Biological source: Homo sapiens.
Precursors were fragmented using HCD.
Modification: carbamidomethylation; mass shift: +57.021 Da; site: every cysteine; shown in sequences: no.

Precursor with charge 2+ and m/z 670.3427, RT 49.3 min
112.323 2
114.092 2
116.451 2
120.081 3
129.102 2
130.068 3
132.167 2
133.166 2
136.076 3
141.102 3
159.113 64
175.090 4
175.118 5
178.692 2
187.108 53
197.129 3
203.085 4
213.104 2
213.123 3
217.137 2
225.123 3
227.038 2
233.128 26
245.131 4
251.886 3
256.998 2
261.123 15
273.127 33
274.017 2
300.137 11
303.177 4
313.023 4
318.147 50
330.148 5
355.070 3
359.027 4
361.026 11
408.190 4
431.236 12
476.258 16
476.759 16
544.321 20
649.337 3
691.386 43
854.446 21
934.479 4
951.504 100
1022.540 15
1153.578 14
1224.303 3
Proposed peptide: SVMAPYFLQQR - secure
Mods: none
Molecular formula: C61H94N16O16S
Calculated mass: 1338.6754 Da
Precursor error: -3.4 ppm
From protein: Polyamine-modulated factor 1 (PMF1, Q6P1K2)
Position in protein: 135-145
Species: Homo sapiens
Observed mass: 1338.671 Da
Stretches of unproven order: S1-V2
Labelled peaks:
120.081 F immonium
136.076 Y immonium
159.113 a2
175.090 internal-MA-CO
175.118 y1
187.108 b2
203.085 internal-MA
233.128 internal-PY-CO
261.123 internal-PY
300.137 b3-H2O
303.177 y2
318.147 b3
408.190 internal-PYF
431.236 y3
476.258 y7++
476.759 y7++ isotope
544.321 y4
649.337 internal-PYFLQ
691.386 y5
854.446 y6
934.479 y7-NH3
951.504 y7
1022.540 y8
1153.578 y9